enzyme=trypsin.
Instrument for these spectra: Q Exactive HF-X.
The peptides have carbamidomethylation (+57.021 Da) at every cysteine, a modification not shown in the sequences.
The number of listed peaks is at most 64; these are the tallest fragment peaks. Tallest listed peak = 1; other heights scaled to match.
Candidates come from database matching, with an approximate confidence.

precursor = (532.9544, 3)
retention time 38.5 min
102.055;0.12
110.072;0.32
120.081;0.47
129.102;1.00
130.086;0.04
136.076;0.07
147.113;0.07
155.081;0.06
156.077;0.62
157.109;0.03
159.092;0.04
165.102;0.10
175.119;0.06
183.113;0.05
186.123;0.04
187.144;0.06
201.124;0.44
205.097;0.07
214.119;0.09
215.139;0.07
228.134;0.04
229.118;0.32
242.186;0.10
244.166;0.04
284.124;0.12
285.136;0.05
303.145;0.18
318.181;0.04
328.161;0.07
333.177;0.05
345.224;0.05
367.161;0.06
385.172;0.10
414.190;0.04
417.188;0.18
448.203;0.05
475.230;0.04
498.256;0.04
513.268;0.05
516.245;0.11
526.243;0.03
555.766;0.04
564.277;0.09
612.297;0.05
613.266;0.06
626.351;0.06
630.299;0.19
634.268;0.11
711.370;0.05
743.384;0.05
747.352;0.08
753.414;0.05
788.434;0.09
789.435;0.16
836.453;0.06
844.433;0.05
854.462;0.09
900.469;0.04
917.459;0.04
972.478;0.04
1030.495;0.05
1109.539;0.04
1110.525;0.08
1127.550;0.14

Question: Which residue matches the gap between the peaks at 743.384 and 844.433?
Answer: The gap amounts to 101.049; the matching residue is threonine (T) at residue mass 101.048.

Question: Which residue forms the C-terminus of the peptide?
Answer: H, that is, histidine.

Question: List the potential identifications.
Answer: VELKPGETLNVNFH
Match confidence: near certain, 99%
Runners-up: none found

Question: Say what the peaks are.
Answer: 156.08 y1; 303.15 y2; 417.19 y3; 630.30 y5; 743.38 y6; 844.43 y7; 1030.50 y9; 1127.55 y10; 564.28 y10^2+; 229.12 b2; 753.41 b7; 854.46 b8; 285.14 y2-H2O; 1109.54 y10-H2O; 1110.53 y10-NH3; 555.77 y10-NH3^2+; 836.45 b8-H2O; 201.12 a2; 155.08 PG internal; 186.12 NV-CO internal; 187.14 TL-CO internal; 214.12 NV internal; 215.14 TL internal; 228.13 LN internal; 242.19 LK internal; 284.12 PGE internal; 328.16 NVN internal; 385.17 PGET internal; 475.23 NVNF internal; 498.26 PGETL internal; 612.30 PGETLN internal; 102.06 Imm-E; 110.07 Imm-H; 120.08 Imm-F